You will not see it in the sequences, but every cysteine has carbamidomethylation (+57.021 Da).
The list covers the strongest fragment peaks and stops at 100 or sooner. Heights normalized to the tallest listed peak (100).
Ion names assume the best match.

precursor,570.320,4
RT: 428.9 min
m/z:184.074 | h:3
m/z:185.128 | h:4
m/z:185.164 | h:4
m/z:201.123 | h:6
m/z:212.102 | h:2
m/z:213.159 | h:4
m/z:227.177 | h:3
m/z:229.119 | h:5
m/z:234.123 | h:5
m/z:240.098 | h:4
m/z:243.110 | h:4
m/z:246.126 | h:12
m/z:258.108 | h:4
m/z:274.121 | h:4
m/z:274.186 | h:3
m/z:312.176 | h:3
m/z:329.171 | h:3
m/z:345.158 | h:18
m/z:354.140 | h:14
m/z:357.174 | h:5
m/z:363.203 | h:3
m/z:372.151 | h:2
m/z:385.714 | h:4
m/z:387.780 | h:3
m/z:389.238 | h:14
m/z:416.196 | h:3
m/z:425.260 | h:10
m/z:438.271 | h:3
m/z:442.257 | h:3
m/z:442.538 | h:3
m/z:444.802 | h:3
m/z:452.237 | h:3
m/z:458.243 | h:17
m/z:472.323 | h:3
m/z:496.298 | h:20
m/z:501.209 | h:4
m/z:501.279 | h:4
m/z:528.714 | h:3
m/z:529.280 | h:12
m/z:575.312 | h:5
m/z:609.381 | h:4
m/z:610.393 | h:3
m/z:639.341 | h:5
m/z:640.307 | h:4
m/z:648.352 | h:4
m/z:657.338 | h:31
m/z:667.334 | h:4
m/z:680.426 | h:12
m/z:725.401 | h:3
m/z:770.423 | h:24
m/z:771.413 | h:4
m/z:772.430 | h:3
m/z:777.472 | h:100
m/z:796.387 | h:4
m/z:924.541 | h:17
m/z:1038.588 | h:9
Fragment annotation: y2 = 312.18 | y3 = 425.26 | y4 = 496.30 | y5 = 609.38 | y6 = 680.43 | y7 = 777.47 | y7^2 = 389.24 | y8 = 924.54 | y9 = 1038.59 | y11^2 = 648.35 | b2 = 274.12 | b3 = 345.16 | b4 = 458.24 | b5 = 529.28 | b6 = 657.34 | b7 = 770.42 | y10-NH3^2 = 575.31 | b6-NH3 = 640.31 | a2 = 246.13 | internal IA = 185.13 | internal LV-CO = 185.16 | internal VE-CO = 201.12 | internal LV = 213.16 | internal LL = 227.18 | internal VE = 229.12 | internal EQ-H2O = 240.10 | internal QN = 243.11 | internal EQ = 258.11 | internal EQN-H2O = 354.14 | internal VEQ = 357.17 | internal EQN = 372.15
Plausible peptides:
1. CIALAQLLVEQNFPAIAIHR as its M+1 isotope, very likely, 90%
Modifications: only the fixed ones
Protein match: Spliceosome RNA helicase DDX39B (DDX39B, Q13838)
Species: Homo sapiens
Residues whose order the peaks leave open: C1-I2, L8-V9, E10-Q11, H19-R20

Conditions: Origin (species): Homo sapiens. Recorded for this sample: material: cell lysate tryptic digest; method: 1D RP UHPLC-MS/MS, 600 min gradient. Digestion: trypsin. Fragmentation used: HCD.